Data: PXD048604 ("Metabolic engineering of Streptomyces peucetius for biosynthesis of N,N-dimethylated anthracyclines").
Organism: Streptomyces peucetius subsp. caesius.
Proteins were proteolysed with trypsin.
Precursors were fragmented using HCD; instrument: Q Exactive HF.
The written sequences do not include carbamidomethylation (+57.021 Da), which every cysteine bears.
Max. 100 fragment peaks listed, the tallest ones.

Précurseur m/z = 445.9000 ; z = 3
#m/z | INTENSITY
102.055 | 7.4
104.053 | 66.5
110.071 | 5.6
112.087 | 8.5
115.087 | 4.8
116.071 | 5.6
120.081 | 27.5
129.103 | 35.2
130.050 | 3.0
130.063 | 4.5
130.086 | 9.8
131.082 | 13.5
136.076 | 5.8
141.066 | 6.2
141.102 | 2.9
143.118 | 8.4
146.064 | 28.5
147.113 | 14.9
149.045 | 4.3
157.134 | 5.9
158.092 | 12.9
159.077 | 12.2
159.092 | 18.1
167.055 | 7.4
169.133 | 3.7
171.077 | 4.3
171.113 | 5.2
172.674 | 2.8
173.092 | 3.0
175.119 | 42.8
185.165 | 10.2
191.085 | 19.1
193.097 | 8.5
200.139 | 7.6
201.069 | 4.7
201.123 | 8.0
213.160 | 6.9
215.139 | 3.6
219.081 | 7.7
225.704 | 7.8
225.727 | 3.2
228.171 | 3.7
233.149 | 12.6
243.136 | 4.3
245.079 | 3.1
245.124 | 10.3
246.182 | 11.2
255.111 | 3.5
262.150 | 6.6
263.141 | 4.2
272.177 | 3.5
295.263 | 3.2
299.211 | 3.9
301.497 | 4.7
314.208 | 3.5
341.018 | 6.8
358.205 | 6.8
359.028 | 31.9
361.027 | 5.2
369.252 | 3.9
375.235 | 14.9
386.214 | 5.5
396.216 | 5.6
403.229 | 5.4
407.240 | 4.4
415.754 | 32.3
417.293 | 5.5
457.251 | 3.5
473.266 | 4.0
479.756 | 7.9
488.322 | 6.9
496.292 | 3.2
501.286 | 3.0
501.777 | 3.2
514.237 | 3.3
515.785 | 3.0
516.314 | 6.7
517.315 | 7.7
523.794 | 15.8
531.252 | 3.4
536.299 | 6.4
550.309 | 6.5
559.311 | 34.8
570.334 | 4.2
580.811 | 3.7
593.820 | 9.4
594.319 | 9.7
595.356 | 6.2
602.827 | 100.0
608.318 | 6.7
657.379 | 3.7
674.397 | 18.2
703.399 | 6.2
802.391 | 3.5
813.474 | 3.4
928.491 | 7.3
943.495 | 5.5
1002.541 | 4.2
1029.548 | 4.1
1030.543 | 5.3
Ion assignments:
175.119: y1 +R
262.150: y2 +S
375.235: y3 +L
488.322: y4 +I
674.397: y5 +W
415.754: y6++ +R
473.266: y7++ +D
523.794: y8++ +T
559.311: y9++ +A
602.827: y10++ +S
219.081: b2 +MS
158.092: y1-NH3
245.124: y2-NH3
358.205: y3-NH3
657.379: y5-NH3
813.474: y6-NH3
407.240: y6-NH3++
928.491: y7-NH3
1029.548: y8-NH3
550.309: y9-H2O++
593.820: y10-H2O++
594.319: y10-NH3++
201.069: b2-H2O
191.085: a2
131.082: int(SA-CO)
141.066: int(SA-H2O)
159.077: int(SA)
173.092: int(AT)
201.123: int(LS)
314.208: int(ILS)
104.053: imm(M)
112.087: imm(R-NH3)
159.092: imm(W)
Best hit: MSATDRWILSR
Confidence in the match: secure
Modified residues: none
Chemical formula: C57H94N18O17S
Calculated monoisotopic mass: 1334.6765 Da
Observed mass: 1334.678 Da
Probably co-isolated: RIPEVVAIAGGPR, charge 3, m/z 445.60; its peaks: y4 386.214, y5 457.251, y6 570.334, b5 595.356